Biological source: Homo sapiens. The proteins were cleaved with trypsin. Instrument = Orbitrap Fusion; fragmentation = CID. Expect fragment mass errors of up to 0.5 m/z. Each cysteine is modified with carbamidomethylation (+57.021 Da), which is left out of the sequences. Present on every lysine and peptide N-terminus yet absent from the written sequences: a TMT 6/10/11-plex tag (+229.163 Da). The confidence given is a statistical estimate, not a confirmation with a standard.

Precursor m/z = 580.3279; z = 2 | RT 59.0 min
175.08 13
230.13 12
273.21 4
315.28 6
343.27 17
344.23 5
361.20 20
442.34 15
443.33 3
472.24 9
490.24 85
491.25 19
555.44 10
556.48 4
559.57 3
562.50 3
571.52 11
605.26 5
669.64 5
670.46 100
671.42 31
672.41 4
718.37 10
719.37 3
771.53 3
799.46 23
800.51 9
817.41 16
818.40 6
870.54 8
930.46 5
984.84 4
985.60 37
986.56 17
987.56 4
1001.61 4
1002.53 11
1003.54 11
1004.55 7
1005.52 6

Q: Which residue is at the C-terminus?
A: R, arginine.

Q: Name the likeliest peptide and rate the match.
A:
* LVLDEADR, probability 0.98

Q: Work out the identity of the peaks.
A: 175.08 [y1], 361.20 [y3], 490.24 [y4], 605.26 [y5], 718.37 [y6], 817.41 [y7], 343.27 [b1], 442.34 [b2], 555.44 [b3], 670.46 [b4], 799.46 [b5], 870.54 [b6], 985.60 [b7], 273.21 [y2-NH3], 472.24 [y4-H2O], 315.28 [a1], 771.53 [a5], 571.52 [prec-H2O 2+], 443.33 [b2 isotope], 491.25 [y4 isotope], 556.48 [b3 isotope], 671.42 [b4 isotope], 719.37 [y6 isotope], 800.51 [b5 isotope], 818.40 [y7 isotope], 986.56 [b7 isotope]